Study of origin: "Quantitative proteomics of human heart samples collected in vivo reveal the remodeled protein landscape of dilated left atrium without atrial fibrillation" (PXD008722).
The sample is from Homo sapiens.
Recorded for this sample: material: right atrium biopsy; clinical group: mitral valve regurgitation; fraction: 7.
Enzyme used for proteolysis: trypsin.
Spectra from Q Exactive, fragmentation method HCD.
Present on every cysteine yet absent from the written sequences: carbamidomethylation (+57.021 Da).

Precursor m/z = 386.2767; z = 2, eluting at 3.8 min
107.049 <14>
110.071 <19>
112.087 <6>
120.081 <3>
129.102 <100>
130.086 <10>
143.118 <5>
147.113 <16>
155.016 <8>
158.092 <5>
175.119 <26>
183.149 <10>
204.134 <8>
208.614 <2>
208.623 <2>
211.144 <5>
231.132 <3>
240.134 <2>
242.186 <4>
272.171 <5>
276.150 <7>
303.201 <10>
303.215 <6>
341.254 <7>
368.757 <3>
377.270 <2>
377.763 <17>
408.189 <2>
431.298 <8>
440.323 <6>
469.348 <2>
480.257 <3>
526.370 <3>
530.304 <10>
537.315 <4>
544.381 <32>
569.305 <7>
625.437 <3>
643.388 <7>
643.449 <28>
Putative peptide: KVIKVGK
ID confidence: 98%
Modifications: none | Chemical formula: C36H70N10O8 | Calculated mass: 770.5378 Da | Intensity explained: 61% | Observed mass: 770.539 Da | Stretches of unproven order: none
Peak assignments: 129.102 = y1-H2O | 544.381 = y5 | 643.449 = y6 | 377.763 = p-NH3²⁺ | 147.113 = y1 | 130.086 = y1-NH3 | 303.201 = y3 | 431.298 = y4 | 204.134 = y2 | 341.254 = b3 | 440.323 = internal VIKV | 211.144 = b2-NH3 | 625.437 = b6 | 377.270 = p-H2O²⁺ | 469.348 = b4